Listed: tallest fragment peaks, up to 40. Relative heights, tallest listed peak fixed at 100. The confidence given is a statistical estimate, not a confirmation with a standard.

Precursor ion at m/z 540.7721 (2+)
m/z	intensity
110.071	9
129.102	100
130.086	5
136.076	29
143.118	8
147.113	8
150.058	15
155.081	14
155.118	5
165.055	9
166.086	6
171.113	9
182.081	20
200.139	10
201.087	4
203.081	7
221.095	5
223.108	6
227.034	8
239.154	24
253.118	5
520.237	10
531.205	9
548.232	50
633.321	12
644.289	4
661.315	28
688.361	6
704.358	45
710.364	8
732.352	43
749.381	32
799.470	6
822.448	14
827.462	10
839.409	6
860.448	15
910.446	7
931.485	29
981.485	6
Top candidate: RMMEIAKAM (0.99)
PTMs: none
Chemical formula: C44H81N13O12S3
Calculated monoisotopic mass: 1079.5290 Da
Precursor neutral mass: 1079.530 Da
Residues the ladder does not order: R1-E4
Labelled peaks: 548.232 [b4], 704.358 [a6], 732.352 [b6], 931.485 [b8], 661.315 [b5], 150.058 [y1], 860.448 [b7], 633.321 [a5], 520.237 [a4], 531.205 [b4-NH3], 221.095 [y2], 644.289 [b5-NH3]

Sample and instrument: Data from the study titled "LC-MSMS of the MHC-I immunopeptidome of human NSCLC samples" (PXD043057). The sample was prepared from Homo sapiens. Recorded for this sample: material: lung tumor tissue; clinical group: non-small cell lung carcinoma; extract: MHC class I immunoprecipitation (W6/32), eluted peptides. Peptides analyzed as is, no protease digest. Mass spectrometer used: orbitrap.